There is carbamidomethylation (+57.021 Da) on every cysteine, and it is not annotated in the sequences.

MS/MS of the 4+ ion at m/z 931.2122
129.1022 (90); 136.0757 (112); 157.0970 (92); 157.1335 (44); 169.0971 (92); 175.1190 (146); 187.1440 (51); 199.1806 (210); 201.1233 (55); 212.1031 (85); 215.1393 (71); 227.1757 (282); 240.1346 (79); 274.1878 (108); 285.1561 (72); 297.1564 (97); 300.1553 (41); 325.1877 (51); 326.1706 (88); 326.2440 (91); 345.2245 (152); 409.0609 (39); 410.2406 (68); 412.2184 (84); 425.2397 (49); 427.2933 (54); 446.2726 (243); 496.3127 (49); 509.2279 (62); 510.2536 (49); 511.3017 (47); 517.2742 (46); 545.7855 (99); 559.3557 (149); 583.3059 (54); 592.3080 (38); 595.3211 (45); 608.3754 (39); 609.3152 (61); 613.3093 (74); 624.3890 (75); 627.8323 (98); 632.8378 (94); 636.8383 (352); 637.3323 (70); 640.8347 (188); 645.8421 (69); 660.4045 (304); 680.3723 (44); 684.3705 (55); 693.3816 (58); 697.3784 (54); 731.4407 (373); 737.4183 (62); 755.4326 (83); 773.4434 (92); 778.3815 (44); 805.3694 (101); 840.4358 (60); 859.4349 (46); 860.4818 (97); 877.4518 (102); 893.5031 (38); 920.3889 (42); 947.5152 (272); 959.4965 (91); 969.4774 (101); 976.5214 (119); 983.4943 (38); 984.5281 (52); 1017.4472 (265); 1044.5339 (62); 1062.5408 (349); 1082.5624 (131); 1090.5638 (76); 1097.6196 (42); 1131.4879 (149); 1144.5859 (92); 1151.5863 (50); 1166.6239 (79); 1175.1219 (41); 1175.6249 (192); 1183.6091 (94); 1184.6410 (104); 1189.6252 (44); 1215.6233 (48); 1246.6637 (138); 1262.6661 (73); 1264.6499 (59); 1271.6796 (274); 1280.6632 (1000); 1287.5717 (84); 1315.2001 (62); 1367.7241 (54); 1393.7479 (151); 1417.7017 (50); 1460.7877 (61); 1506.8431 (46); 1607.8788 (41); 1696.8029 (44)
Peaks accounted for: {"y1+": 175.1190, "y2+": 274.1878, "y7+": 805.3694, "y8+": 920.3889, "y9+": 1017.4472, "y9++": 509.2279, "y10+": 1131.4879, "y12+": 1287.5717, "y16+": 1696.8029, "b2+": 157.0970, "b3+": 285.1561, "b6+": 608.3754, "b9+": 893.5031, "b13+": 1417.7017, "b11-NH3+": 1090.5638, "a2+": 129.1022, "Imm-Y": 136.0757}
Leading candidate: GVQPLLDAVVDYM(ox)PSPLDVPAIQGVNPDTGEEDVR, probable, 90%
Calculated monoisotopic mass: 3720.8193 Da | Error: +0.1 ppm | Explained intensity: 15% | Protein's organism: Dehalobacter restrictus | Precursor neutral mass: 3720.820 Da | Stretches of unproven order: G1-V2, P4-L6, D7-V9, V10-M13, P14-V19, P20-Q23, G24-V25, T29-D33

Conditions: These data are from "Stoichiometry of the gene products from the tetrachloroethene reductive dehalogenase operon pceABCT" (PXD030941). The sample analysed here came from Dehalobacter restrictus. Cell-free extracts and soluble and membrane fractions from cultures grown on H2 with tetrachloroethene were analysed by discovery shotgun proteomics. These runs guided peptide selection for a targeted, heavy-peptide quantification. Sonication lysis, ultracentrifugation into soluble and membrane fractions, RapiGest, reduction/alkylation, Trypsin/LysC digestion, C18 stage tip; nanoLC C18 150 min gradient on Orbitrap Exploris 480, DDA top10 HCD. Digested with trypsin. Instrument: Orbitrap Exploris 480; fragmentation: HCD.